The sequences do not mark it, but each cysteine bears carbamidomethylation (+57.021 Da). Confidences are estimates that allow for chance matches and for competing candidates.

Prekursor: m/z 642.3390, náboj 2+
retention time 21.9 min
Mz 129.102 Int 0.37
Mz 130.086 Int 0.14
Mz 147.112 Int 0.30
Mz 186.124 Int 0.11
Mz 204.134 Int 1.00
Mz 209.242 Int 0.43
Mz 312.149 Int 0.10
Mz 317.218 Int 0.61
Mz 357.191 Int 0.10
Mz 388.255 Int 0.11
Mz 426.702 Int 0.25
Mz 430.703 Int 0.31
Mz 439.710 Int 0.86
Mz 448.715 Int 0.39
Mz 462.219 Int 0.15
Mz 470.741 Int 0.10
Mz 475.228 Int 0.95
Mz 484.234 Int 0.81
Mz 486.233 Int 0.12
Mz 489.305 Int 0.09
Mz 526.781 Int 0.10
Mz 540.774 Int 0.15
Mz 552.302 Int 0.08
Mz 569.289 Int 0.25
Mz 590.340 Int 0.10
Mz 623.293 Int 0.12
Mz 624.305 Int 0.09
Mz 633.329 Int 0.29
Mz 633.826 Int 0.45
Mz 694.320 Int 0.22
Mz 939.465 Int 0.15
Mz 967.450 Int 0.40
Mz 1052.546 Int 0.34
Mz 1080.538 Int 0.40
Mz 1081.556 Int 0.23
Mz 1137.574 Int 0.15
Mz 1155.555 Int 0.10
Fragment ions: 147.11 = y1+ +K, 204.13 = y2+ +G, 317.22 = y3+ +L, 388.26 = y4+ +A, 489.31 = y5+ +T, 590.34 = y6+ +T, 357.19 = b3+ +RAE, 486.23 = b4+ +E, 623.29 = b5+ +H, 694.32 = b6+ +A, 448.72 = b8++ +TT, 967.45 = b9+ +A, 484.23 = b9++, 1080.54 = b10+ +L, 540.77 = b10++, 1137.57 = b11+ +G, 569.29 = b11++, 129.10 = y1-H2O+, 130.09 = y1-NH3+, 186.12 = y2-H2O+, 439.71 = b8-H2O++, 475.23 = b9-H2O++, 939.47 = a9+, 1052.55 = a10+, 633.33 = prec-H2O++, 633.83 = prec-NH3++
Peptide candidates:
1. RAEEHATTALGK	99%
Mods: none; Calculated monoisotopic mass: 1282.6630 Da; Matched intensity: 82%; Bond coverage: 9 of 11; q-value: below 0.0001; Organism: Amycolatopsis mediterranei; Precursor neutral mass: 1282.663 Da; Stretches of unproven order: R1-E3

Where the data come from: The sample was obtained from Amycolatopsis mediterranei S699. Experimental condition: material: cells. Enzyme used for proteolysis: trypsin. Analysis was carried out on Q Exactive.